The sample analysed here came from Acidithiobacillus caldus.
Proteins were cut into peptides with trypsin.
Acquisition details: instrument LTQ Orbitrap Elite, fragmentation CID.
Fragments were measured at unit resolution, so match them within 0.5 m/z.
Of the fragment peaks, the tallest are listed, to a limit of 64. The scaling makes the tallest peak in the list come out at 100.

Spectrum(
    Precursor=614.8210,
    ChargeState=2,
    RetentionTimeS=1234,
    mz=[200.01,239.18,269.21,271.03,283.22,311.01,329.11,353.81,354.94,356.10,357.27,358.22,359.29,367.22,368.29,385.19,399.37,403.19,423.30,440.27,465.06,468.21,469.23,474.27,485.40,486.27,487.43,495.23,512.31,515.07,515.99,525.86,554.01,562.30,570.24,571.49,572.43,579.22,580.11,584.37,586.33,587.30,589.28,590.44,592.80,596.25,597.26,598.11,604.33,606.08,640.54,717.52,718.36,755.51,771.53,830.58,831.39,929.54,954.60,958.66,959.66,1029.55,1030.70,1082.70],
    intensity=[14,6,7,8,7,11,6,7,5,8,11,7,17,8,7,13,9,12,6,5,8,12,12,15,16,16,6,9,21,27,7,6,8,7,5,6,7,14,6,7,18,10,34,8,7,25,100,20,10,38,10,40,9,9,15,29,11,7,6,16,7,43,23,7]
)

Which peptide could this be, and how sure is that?
#1 AQAQLQDAQQK, 0.99

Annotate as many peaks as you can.
y3 (403.19), y4 (474.27), y5 (589.28), y6 (717.52), y6^2+ (359.29), y7 (830.58), y9 (1029.55), y10^2+ (579.22), b2 (200.01), b3 (271.03), b5 (512.31), b7 (755.51), b9 (954.60), y3-H2O (385.19), b5-NH3 (495.23), precursor-H2O^2+ (606.08), y5 iso1 (590.44), y6 iso1 (718.36), y7 iso1 (831.39), y9 iso1 (1030.70)

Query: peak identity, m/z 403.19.
It is y3 at m/z 403.19: the last 3 residues (QQK), charge 1+.

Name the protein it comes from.
Exodeoxyribonuclease 7 small subunit (xseB, A0A1E7Z0X9), residues 57 to 67.